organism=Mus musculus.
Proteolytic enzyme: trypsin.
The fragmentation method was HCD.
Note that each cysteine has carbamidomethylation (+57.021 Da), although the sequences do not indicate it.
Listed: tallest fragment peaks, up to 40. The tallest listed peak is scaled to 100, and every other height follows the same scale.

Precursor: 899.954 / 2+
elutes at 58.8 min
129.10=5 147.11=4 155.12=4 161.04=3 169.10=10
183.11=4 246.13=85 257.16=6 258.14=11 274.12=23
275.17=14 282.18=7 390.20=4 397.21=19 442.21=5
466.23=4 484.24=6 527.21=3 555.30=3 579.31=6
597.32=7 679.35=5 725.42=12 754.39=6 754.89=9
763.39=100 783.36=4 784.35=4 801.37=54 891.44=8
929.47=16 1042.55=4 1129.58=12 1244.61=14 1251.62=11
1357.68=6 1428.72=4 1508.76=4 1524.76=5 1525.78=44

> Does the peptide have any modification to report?
Nope.

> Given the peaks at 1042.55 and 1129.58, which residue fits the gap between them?
The step is 87.03; serine (S) has residue mass 87.03 and matches it.

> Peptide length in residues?
Residue count: 16.

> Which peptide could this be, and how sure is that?
#1 CIPALDSLKPANEDQK - 0.99

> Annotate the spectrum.
y1-H2O	129.10
y1	147.11
internal PA	169.10
a2	246.13
y2-H2O	257.16
y2-NH3	258.14
b2	274.12
y2	275.17
internal IPA	282.18
y3	390.20
internal PALD	397.21
b4	442.21
internal PALDS	484.24
internal PANED	527.21
b5	555.30
internal PALDSL	597.32
y12++	679.35
y14-H2O++	754.39
y14-NH3++	754.89
y14++	763.39
y7-H2O	783.36
y7	801.37
prec-NH3++	891.44
y8	929.47
y9	1042.55
y10	1129.58
y11	1244.61
y12	1357.68
y13	1428.72
y14-NH3	1508.76
y14	1525.78

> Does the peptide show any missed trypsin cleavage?
Zero missed sites.

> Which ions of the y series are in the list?
y1, y2, y3, y7, y8, y9, y10, y11, y12, y13 and y14.

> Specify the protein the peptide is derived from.
60 kDa heat shock protein, mitochondrial (Hspd1, P63038), residues 447 to 462.

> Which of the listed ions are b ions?
b2, b4 and b5.